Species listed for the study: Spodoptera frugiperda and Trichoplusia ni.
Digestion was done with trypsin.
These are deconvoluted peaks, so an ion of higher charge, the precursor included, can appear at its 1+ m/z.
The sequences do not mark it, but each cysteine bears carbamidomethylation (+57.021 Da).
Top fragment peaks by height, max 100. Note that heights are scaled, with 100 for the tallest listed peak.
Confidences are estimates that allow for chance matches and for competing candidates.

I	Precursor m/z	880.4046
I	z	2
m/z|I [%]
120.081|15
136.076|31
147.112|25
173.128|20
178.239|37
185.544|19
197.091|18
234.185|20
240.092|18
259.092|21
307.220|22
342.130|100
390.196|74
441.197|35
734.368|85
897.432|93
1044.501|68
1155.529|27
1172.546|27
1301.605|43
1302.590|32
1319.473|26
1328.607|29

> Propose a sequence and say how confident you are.
EETVEQFYSSAVNEK
Estimated confidence: high

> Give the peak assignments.
120.081 (immonium F), 136.076 (immonium Y), 147.112 (y1), 259.092 (b2), 342.130 (b3-H2O), 390.196 (y3), 441.197 (b4-H2O), 734.368 (y7), 897.432 (y8), 1044.501 (y9), 1155.529 (y10-NH3), 1172.546 (y10), 1301.605 (y11)

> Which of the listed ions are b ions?
b2.

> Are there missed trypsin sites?
Zero missed sites.